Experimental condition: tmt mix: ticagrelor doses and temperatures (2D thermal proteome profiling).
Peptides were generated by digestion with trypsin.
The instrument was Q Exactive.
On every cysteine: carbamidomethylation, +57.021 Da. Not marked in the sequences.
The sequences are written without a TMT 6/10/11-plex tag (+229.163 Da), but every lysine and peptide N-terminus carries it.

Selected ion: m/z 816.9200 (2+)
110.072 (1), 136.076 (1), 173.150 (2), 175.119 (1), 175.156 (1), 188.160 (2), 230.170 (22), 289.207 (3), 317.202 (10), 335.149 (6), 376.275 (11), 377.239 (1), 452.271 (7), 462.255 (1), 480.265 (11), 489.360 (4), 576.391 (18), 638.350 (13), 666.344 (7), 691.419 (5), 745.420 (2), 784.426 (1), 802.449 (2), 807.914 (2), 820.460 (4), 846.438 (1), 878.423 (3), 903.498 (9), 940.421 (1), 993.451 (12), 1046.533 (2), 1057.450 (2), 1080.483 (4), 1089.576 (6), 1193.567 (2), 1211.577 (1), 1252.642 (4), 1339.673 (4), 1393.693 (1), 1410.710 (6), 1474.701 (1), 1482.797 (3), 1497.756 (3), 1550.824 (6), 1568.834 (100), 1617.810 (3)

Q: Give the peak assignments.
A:
ion	m/z
y1	376.28
y2	489.36
y3	576.39
y4	691.42
y5	820.46
b1	317.20
b2	480.27
b3	666.34
b6	1057.45
y5-H2O	802.45
y6-CH4SO	903.50
y7-CH4SO	1089.58
y8-CH4SO	1252.64
b2-H2O	462.26
b5-CH4SO	878.42
b6-CH4SO	993.45
b7-CH4SO	1080.48
b8-CH4SO	1193.57
a1	289.21
a2	452.27
a3	638.35
precursor-H2O²⁺	807.91
imm(Y)	136.08
tag ion	230.17

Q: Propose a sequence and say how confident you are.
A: SYWM(ox)EDSLK
Certainty: 99%

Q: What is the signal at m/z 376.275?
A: What appears at m/z 376.275 is y1, namely the last residue (K), charge 1+.